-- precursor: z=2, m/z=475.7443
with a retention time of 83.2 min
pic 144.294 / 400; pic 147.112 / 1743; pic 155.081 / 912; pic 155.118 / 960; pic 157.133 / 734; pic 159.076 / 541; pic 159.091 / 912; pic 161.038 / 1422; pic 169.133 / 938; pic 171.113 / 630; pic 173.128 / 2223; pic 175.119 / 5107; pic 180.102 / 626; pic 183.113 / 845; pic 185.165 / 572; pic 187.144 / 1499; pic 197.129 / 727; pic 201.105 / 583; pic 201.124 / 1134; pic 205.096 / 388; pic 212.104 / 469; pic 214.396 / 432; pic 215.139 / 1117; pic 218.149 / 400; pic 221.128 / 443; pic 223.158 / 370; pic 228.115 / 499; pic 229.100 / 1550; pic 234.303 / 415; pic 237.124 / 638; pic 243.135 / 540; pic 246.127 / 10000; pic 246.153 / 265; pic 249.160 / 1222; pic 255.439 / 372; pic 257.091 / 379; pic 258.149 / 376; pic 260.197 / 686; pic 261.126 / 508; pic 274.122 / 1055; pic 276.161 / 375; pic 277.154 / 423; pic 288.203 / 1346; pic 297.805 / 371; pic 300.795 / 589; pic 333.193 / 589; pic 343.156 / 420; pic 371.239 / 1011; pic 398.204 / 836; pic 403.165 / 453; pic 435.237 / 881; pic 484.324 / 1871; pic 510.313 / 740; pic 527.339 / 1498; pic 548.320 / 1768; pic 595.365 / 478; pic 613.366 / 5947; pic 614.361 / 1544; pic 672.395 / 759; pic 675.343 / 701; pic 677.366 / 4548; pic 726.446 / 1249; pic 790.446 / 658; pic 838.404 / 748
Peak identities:
y1: 175.119
y2: 288.203
y3: 435.237
y4: 548.320
y5: 677.366
y6: 790.446
b2: 274.122
b3: 403.165
y3-CH4SO: 371.239
y4-CH4SO: 484.324
y5-CH4SO: 613.366
y6-CH4SO: 726.446
a2: 246.127
First choice: C(+57.02)LELM(+15.99)LR (0.99)
Calculated mass: 949.4725 Da; Bond coverage: 6 of 6; Protein match: Hydroxyproline dehydrogenase (Prodh2, Q2V057); Protein positions: 338-344; Species: Rattus norvegicus; Neutral mass: 949.474 Da; Stretches of unproven order: none

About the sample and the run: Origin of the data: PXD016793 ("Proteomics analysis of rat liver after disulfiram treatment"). The sample was sourced from Rattus norvegicus. Recorded for this sample: strain: Sprague-Dawley; material: liver; treatment: none (standard diet alone); dose: 0 mg/kg body weight; medium: standard diet; time: 12 weeks. The digest was prepared with trypsin. Instrument = Q Exactive; fragmentation = HCD.